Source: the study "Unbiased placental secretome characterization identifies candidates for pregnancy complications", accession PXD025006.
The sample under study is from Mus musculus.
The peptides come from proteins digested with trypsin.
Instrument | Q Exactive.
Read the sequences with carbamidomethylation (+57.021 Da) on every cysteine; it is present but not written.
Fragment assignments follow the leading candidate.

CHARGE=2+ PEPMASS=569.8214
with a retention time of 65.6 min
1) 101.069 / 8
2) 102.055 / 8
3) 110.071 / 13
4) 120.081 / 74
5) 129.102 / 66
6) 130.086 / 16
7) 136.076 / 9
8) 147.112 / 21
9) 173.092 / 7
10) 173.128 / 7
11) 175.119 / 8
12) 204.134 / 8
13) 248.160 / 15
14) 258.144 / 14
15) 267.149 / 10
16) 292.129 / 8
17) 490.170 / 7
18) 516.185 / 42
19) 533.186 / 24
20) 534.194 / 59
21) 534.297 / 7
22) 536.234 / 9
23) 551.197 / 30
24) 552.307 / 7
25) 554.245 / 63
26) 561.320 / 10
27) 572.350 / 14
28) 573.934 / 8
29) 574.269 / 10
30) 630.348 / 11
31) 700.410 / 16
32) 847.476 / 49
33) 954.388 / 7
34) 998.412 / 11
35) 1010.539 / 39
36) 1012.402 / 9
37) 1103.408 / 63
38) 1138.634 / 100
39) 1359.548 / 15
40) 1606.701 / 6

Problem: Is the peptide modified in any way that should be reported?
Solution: No reportable modification.

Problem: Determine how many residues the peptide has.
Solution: Length: 9 residues.

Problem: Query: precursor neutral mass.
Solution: Evaluating 2 × (m/z − 1.00728) gives 1137.628 Da.

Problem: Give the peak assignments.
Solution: y1 +R = 175.119 | y5 = 572.350 | y6 +Q = 700.410 | y7 +F = 847.476 | y8 +Y = 1010.539 | precursor = 1138.634 | immonium Q = 101.069 | immonium F = 120.081 | immonium Y = 136.076

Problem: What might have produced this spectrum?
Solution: KYFQGLLNR (confidence 99%)

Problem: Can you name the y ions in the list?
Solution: y1, y5, y6, y7 and y8.

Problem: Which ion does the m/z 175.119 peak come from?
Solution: mz=175.119; ion=y1; description=the last residue (R), charge 1+

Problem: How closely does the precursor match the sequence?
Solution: Calculation gives m/z 569.8220, hence an error of -1.1 ppm.

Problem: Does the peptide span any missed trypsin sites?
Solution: Uncut after K1; total 1.